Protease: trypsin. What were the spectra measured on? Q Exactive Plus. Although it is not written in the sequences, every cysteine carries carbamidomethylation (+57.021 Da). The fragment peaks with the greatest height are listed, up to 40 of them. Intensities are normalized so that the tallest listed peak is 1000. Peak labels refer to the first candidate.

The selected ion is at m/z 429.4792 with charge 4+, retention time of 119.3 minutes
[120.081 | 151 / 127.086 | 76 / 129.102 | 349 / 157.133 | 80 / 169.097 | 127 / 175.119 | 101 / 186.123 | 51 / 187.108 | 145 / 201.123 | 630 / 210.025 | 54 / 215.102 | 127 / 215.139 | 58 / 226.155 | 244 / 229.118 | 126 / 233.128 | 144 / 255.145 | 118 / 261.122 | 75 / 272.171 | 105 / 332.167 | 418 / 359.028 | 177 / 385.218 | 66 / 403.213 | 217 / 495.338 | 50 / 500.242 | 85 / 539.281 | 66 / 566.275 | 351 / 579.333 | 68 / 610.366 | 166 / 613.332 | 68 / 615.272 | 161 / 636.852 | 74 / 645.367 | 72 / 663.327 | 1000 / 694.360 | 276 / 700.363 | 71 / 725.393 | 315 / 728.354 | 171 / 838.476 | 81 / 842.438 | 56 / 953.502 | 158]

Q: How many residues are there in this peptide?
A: Residue count: 14.

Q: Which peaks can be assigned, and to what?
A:
y1: 175.119
y2: 272.171
y3: 403.213
y4: 566.275
y5: 663.327
y5²⁺: 332.167
y9²⁺: 579.333
y10²⁺: 636.852
y11²⁺: 694.360
y13³⁺: 539.281
b2: 215.102
y2-NH3: 255.145
a2: 187.108
int(DL-CO): 201.123
int(PK): 226.155
int(DL): 229.118
int(PY-CO): 233.128
int(PY): 261.122
int(DRL): 385.218
int(RLPK): 495.338
int(LDDR): 500.242

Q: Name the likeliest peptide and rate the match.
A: VDLDDRLPKPYMPR [high, 99%]